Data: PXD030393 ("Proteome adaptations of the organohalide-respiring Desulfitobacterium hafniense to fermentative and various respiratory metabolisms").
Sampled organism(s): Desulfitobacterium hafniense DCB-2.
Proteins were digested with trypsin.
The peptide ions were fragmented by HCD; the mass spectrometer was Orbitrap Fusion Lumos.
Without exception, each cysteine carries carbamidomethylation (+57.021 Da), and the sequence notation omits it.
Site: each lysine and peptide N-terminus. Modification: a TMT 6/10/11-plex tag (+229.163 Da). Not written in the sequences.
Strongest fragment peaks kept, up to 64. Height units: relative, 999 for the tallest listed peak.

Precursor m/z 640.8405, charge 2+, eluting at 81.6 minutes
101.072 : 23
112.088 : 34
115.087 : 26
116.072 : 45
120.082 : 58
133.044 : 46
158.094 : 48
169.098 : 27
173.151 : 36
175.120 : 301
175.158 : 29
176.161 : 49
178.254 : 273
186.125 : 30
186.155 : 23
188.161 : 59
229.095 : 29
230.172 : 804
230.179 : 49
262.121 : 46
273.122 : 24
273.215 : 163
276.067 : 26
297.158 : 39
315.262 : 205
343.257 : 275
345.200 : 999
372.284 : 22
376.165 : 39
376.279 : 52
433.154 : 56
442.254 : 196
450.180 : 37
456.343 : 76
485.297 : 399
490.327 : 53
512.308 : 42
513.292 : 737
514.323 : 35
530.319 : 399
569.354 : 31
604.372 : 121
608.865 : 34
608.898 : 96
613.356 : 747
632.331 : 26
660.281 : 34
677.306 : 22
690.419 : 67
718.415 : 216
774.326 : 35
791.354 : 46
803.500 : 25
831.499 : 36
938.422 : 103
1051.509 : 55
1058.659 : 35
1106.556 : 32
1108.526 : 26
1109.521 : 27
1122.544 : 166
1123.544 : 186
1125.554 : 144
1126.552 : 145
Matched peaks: 112.09 Imm-R-NH3, 120.08 Imm-F, 133.04 Imm-C(cam), 158.09 y1-NH3, 175.12 y1, 230.17 tag ion, 273.12 y2-NH3, 315.26 a1, 343.26 b1, 376.17 internal FNN, 433.15 y3-NH3, 450.18 y3, 490.33 b2, 604.37 b3, 632.33 precursor-NH3^2, 660.28 y5-NH3, 677.31 y5, 690.42 a4, 718.42 b4, 774.33 y6-NH3, 791.35 y6, 803.50 a5, 831.50 b5, 938.42 y7, 1106.56 b7
Candidate sequences:
* LFNNICDR, probability 0.99
Formula: C52[13C]4H90N15[15N]O16S
Monoisotopic mass: 1279.6546 Da
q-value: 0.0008
Precursor neutral mass: 1279.666 Da
Order not shown by the fragments: C6-D7